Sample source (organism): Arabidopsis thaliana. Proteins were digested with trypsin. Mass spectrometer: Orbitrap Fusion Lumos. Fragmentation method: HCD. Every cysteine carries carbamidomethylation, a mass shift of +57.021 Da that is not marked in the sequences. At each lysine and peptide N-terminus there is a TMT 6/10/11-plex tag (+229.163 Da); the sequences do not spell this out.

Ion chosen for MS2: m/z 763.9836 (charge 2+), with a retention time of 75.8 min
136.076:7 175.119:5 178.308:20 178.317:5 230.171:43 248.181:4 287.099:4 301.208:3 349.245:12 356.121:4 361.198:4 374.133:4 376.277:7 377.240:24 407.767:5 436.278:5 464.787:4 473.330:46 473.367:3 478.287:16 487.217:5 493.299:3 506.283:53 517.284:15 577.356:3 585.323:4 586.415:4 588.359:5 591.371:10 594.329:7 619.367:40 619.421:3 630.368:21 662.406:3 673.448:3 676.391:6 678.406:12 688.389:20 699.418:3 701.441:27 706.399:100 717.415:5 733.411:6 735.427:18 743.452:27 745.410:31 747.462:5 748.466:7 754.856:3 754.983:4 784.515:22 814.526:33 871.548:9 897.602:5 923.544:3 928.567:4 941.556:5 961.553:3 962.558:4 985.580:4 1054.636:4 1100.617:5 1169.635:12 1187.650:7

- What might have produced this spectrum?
  ASEILPTIPK, probability 99%

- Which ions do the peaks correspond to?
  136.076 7 ?
175.119 5 ?
178.308 20 ?
178.317 5 ?
230.171 43 cleaved tag
248.181 4 ?
287.099 4 ?
301.208 3 b1
349.245 12 ?
356.121 4 ?
361.198 4 ?
374.133 4 ?
376.277 7 y1
377.240 24 ?
407.767 5 ?
436.278 5 ?
464.787 4 ?
473.330 46 y2
473.367 3 ?
478.287 16 ?
487.217 5 ?
493.299 3 ?
506.283 53 ?
517.284 15 b3
577.356 3 ?
585.323 4 ?
586.415 4 y3
588.359 5 ?
591.371 10 ?
594.329 7 ?
619.367 40 ?
619.421 3 ?
630.368 21 b4
662.406 3 ?
673.448 3 ?
676.391 6 ?
678.406 12 ?
688.389 20 ?
699.418 3 ?
701.441 27 ?
706.399 100 ?
717.415 5 ?
733.411 6 ?
735.427 18 ?
743.452 27 b5
745.410 31 ?
747.462 5 ?
748.466 7 ?
754.856 3 ?
754.983 4 precursor-H2O++
784.515 22 y5
814.526 33 ?
871.548 9 ?
897.602 5 y6
923.544 3 b7-H2O
928.567 4 ?
941.556 5 b7
961.553 3 ?
962.558 4 ?
985.580 4 ?
1054.636 4 b8
1100.617 5 ?
1169.635 12 ?
1187.650 7 ?

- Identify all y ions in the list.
  y1, y2, y3, y5 and y6.